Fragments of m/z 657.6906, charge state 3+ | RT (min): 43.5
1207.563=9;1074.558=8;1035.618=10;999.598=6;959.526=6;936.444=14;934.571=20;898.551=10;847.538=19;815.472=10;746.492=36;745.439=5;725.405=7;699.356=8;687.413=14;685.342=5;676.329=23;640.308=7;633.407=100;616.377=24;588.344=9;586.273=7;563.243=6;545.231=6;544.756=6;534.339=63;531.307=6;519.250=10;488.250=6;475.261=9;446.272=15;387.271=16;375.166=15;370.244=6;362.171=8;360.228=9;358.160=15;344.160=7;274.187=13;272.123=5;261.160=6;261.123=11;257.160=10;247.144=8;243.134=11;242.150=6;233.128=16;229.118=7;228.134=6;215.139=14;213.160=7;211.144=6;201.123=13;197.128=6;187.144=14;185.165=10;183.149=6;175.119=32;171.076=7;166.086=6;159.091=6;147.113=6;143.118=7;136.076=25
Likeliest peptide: LPYNSTPYTSTIVFLVR
ID confidence: secure, 99%
Close rivals: none
Mods: none
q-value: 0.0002
Protein match: Sulfate ABC transporter, periplasmic sulfate-binding protein (Cthe_2531, A3DIF4)
Residues: 131-147
Taxon: Acetivibrio thermocellus
Peak assignments: 175.119 [y1], 274.187 [y2], 387.271 [y3], 534.339 [y4], 633.407 [y5], 746.492 [y6], 847.538 [y7], 934.571 [y8], 1035.618 [y9], 211.144 [b2], 488.250 [b4], 676.329 [b6], 936.444 [b8], 257.160 [y2-17], 370.244 [y3-17], 616.377 [y5-17], 1207.563 [b11-18], 183.149 [a2], 185.165 [internal IV-28], 187.144 [internal TI-28], 197.128 [internal TI-18], 213.160 [internal IV], 215.139 [internal TI], 233.128 [internal PY-28], 247.144 [internal VF], 261.123 [internal PY], 261.160 [internal FL], 344.160 [internal TPY-18], 360.228 [internal IVF], 362.171 [internal TPY], 375.166 [internal PYN], 563.243 [internal PYNST], 136.076 [Imm-Y]

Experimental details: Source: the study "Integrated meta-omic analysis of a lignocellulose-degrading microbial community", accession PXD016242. Conditions of this sample: organism: SEM1b microbial consortium (Ruminiclostridium thermocellum, Coprothermobacter proteolyticus, Methanothermobacter thermautotrophicus and others); material: cells from culture; medium: spruce cellulose medium; time: 18 h. Digestion was done with trypsin. Instrument = Q Exactive; fragmentation = HCD.